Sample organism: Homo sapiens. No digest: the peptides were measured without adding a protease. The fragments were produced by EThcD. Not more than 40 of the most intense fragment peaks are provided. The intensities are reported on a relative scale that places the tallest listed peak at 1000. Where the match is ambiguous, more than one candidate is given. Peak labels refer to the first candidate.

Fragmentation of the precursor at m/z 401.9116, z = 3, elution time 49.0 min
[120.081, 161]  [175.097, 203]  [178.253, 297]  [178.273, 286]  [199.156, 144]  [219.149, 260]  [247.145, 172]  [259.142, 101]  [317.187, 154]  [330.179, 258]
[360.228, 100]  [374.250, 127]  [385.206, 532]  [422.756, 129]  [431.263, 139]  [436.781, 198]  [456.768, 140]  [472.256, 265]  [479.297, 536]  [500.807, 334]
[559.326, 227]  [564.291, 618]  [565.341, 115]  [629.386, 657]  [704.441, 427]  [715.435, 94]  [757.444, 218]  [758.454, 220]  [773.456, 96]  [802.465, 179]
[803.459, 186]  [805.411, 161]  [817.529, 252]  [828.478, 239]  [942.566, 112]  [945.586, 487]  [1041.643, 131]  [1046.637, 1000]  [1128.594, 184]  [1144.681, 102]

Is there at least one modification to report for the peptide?
No.

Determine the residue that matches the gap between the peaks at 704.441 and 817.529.
The separation is 113.088, consistent with leucine or isoleucine (L/I) at residue mass 113.084.

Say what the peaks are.
773.456 → y6
422.756 → y7^2+
479.297 → y8^2+
629.386 → z5
757.444 → z6
828.478 → z7
247.145 → b2
360.228 → b3
431.263 → b4
559.326 → b5
704.441 → c6
817.529 → c7
945.586 → c8
1046.637 → c9
259.142 → y2-NH3
758.454 → z6+H
1041.643 → z9+H
219.149 → a2
120.081 → imm(F)

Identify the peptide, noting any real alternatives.
FVIAQKIQTR
P(correct): 0.99

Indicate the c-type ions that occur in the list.
c6, c7, c8 and c9.